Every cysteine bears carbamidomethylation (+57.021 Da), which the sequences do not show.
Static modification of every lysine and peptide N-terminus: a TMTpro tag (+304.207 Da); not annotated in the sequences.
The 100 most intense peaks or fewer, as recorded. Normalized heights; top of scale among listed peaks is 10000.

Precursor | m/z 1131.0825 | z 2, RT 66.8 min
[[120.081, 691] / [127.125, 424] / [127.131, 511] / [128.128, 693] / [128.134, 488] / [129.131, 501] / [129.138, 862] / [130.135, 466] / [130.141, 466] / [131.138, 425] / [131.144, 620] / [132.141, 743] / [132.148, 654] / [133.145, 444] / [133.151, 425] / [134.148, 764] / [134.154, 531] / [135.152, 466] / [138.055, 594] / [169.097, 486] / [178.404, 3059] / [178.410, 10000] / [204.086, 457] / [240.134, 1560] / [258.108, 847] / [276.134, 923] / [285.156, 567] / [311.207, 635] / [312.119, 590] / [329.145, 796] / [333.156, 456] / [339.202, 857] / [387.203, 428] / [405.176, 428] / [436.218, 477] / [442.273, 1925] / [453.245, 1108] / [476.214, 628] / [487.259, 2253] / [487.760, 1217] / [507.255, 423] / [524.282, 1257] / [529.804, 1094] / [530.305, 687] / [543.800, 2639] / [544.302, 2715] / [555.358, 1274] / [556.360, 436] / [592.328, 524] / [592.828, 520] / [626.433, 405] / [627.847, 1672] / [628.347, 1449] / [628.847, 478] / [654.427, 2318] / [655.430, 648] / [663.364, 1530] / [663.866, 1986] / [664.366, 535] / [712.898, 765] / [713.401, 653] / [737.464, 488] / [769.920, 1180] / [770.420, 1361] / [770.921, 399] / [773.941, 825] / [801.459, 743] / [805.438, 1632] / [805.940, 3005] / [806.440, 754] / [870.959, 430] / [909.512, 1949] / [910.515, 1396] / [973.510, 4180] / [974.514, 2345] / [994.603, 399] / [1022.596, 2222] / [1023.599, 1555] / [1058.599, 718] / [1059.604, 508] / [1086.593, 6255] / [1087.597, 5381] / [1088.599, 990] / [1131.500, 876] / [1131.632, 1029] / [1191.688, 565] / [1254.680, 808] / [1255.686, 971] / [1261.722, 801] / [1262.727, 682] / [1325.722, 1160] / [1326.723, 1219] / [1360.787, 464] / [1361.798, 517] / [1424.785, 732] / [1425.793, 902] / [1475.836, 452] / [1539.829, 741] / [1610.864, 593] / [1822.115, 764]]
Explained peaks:
120.081,immonium F
127.125,reporter
127.131,reporter
128.128,reporter
128.134,reporter
129.131,reporter
129.138,reporter
130.135,reporter
130.141,reporter
131.138,reporter
131.144,reporter
132.141,reporter
132.148,reporter
133.145,reporter
133.151,reporter
134.148,reporter
134.154,reporter
135.152,reporter
240.134,internal-PAA
285.156,internal-AVN
329.145,internal-QEA
333.156,internal-NAF
339.202,internal-PAAV
405.176,internal-FQE
442.273,b1
453.245,internal-PAAVN
476.214,internal-AFQE
524.282,internal-PAAVNA
555.358,b2
556.360,b2 isotope
626.433,a3
627.847,b9²⁺
628.347,b9²⁺ isotope
628.847,b9²⁺ 2nd isotope
654.427,b3
655.430,b3 isotope
663.364,b10²⁺
663.866,b10²⁺ isotope
664.366,b10²⁺ 2nd isotope
712.898,b11²⁺
713.401,b11²⁺ isotope
737.464,b4-CH4SO
769.920,b12²⁺
770.420,b12²⁺ isotope
770.921,b12²⁺ 2nd isotope
801.459,b4
805.438,b13²⁺
805.940,b13²⁺ isotope
806.440,b13²⁺ 2nd isotope
909.512,b6-CH4SO
910.515,b6-CH4SO isotope
973.510,b6
974.514,b6 isotope
1022.596,b7-CH4SO
1023.599,b7-CH4SO isotope
1058.599,a7
1059.604,a7 isotope
1086.593,b7
1087.597,b7 isotope
1088.599,b7 2nd isotope
1254.680,b9
1255.686,b9 isotope
1261.722,b10-CH4SO
1262.727,b10-CH4SO isotope
1325.722,b10
1326.723,b10 isotope
1360.787,b11-CH4SO
1361.798,b11-CH4SO isotope
1424.785,b11
1425.793,b11 isotope
Assignment: HLVM[+15.9949]GDIPAAVNAFQEAAS - almost certain
Chemical formula: C93[13C]7H158N24[15N]2O31S; Precursor mass error: +1.0 ppm; Share of listed intensity explained: 68%; Taxon: Homo sapiens; Precursor neutral mass: 2260.150 Da; Specificity: one end was not made by the enzyme; Stretches of unproven order: G5-D6, P8-A9, F14-S19

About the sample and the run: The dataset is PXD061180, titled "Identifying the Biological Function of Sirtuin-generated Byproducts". The sample derives from Homo sapiens. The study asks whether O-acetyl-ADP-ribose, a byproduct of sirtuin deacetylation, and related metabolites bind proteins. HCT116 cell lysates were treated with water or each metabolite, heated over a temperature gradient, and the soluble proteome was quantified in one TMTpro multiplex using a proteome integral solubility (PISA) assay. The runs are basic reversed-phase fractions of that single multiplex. Sample details: strain: HCT116; material: cell lysate; extract: soluble fraction after 48-58 °C heat gradient; multiplexed treatments: water control, O-acetyl-ADP-ribose, ADP-ribose, nicotinamide, NAD, AMP (1 mM each). enzyme=trypsin. Precursors were fragmented using HCD; instrument: Orbitrap Fusion Lumos.